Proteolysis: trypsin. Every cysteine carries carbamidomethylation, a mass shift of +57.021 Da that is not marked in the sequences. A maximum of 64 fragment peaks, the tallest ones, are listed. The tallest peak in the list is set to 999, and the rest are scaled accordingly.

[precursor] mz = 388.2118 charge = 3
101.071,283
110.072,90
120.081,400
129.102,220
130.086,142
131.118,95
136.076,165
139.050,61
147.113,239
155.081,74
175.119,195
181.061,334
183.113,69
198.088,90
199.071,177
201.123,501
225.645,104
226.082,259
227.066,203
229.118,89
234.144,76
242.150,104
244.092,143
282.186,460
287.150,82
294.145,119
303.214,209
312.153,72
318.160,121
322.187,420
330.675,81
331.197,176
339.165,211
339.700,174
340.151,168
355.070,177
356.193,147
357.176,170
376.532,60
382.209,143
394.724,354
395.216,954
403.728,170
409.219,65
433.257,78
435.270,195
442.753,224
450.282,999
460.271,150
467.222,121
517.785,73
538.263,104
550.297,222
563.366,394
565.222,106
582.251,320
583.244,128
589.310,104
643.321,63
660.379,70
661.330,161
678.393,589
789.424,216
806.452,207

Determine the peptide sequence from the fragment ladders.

A precursor at m/z 388.2118 with charge 3+ means a neutral mass of 1161.614 Da.

From a start of water plus a proton (19.018), the y ions read from the C-terminal end:
y1 147.113: +128.095 = K
y2 303.214: +156.101 = R
y3 450.282: +147.068 = F
y4 563.366: +113.084 = L/I
y5 678.393: +115.027 = D
y6 806.452: +128.059 = Q
Remainder from the last y ion to MH+: 356.17 = unidentified residues

Beginning at a proton (1.007), read the b ions from the N-terminus:
b2 244.092: +243.085 = a gap that may be D + Q, or E + N, or G + W (this step gives no order)
b3 357.176: +113.084 = L/I

Result: [gap 243.085]LQDLFRK, incomplete where a mass is shown. Any L could be I.

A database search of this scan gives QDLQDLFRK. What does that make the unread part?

QD weighs 243.086, for the gap of 243.085.
The whole peptide comes to 1161.614 Da, against 1161.614 measured.

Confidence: high
Assigned peaks:
  101.071 a1
  120.081 imm. F
  129.102 y1-H2O
  130.086 y1-NH3
  147.113 y1
  201.123 DL-CO internal
  225.645 y3++
  226.082 b2-H2O
  227.066 b2-NH3
  229.118 DL internal
  242.150 LQ internal
  244.092 b2
  282.186 y4++
  303.214 y2
  339.165 b3-H2O
  339.700 y5++
  340.151 b3-NH3
  357.176 b3
  382.209 p-H2O+++
  394.724 y6-H2O++
  395.216 y6-NH3++
  403.728 y6++
  433.257 y3-NH3
  450.282 y3
  460.271 y7++
  467.222 b4-H2O
  517.785 y8++
  563.366 y4
  582.251 b5-H2O
  660.379 y5-H2O
  678.393 y5
  789.424 y6-NH3
  806.452 y6